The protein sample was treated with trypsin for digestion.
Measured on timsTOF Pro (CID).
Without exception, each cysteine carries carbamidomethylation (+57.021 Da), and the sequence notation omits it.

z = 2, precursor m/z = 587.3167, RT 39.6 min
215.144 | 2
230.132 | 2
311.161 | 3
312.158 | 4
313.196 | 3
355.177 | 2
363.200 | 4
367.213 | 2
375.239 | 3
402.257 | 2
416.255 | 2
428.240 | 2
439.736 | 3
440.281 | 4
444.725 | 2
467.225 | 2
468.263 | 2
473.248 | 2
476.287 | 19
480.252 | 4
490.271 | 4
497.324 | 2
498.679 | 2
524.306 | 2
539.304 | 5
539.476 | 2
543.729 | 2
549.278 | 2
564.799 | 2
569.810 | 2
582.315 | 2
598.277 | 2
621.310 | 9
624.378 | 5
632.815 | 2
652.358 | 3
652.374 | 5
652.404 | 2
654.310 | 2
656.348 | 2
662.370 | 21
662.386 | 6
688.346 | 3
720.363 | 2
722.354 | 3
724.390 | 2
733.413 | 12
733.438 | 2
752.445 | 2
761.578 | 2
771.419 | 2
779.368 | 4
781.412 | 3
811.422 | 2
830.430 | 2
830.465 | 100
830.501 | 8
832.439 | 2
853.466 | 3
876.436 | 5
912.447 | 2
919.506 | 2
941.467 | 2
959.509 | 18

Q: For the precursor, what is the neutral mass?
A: 1172.619 Da; that is (m/z − 1.00728) times 2.

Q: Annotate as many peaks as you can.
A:
y(3) +TSR: 363.200
y(4) +I: 476.287
y(5) +W: 662.370
y(6) +A: 733.413
y(6) 2+: 367.213
y(7) +P: 830.465
y(8) +E: 959.509
y(8) 2+: 480.252
b(2) +TL: 215.144
b(7): 811.422
y(8)-H2O: 941.467
int PAWI: 468.263
int PAWITS: 656.348

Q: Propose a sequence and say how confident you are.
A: TLEPAWITSR (confidence 0.99)

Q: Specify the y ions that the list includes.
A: y3, y4, y5, y6, y7 and y8.